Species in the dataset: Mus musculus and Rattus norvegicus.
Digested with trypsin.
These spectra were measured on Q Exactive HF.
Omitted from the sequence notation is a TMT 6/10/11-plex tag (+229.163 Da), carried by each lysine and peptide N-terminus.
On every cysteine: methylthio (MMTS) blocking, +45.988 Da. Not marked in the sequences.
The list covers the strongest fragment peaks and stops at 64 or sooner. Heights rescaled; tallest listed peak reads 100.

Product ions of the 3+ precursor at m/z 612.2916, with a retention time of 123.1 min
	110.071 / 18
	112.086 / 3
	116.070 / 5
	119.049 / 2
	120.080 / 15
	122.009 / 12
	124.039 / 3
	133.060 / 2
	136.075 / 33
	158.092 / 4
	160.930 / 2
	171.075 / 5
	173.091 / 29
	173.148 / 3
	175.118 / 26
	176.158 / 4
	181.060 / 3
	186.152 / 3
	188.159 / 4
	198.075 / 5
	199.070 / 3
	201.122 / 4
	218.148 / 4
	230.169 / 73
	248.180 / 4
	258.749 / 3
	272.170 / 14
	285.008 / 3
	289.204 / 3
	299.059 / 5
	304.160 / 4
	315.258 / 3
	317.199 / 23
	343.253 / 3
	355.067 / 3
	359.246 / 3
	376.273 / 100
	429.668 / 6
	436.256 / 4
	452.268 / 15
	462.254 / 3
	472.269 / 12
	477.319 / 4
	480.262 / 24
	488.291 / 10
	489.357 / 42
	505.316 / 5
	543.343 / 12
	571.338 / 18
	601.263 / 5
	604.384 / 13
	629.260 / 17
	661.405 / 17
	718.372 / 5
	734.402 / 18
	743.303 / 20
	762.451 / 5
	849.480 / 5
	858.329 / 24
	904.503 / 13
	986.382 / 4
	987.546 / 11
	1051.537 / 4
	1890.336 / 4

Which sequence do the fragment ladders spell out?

Since the precursor at m/z 612.2916 has charge 3+, its neutral mass is 1833.853 Da.

Take water plus a proton (19.018) as the start and read the y series from the C-terminus:
y1 376.273: +357.255 = K(+229.16)
y2 489.357: +113.084 = L/I
y3 604.384: +115.027 = D
y4 661.405: +57.021 = G
y5 762.451: +101.046 = T
y6 849.480: +87.029 = S
Whole peptide (MH+) minus the last y ion: 985.38 = an open gap

b series, read from the N-terminus, beginning at a proton (1.007):
b1 317.199: +316.192 = S with the terminal +229.16
b2 480.262: +163.063 = Y
b3 629.260: +148.998 = C(+45.99)
b4 743.303: +114.043 = N
b5 858.329: +115.026 = D
b6 986.382: +128.053 = Q

It matches SYCNDQSTGDIK, which is 1833.864 Da by calculation. The steps do not tell L from I, so the letters chosen there are not shown by the ladders.

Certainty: 99%
Peaks accounted for: imm(Y) at 136.075; whole tag at 230.169; a1 at 289.204; b1 at 317.199; y1-NH3 at 359.246; y1 at 376.273; a2 at 452.268; b2-H2O at 462.254; b2 at 480.262; y2 at 489.357; a3 at 601.263; y3 at 604.384; b3 at 629.260; y4 at 661.405; b4 at 743.303; y5 at 762.451; y6 at 849.480; b5 at 858.329; b6 at 986.382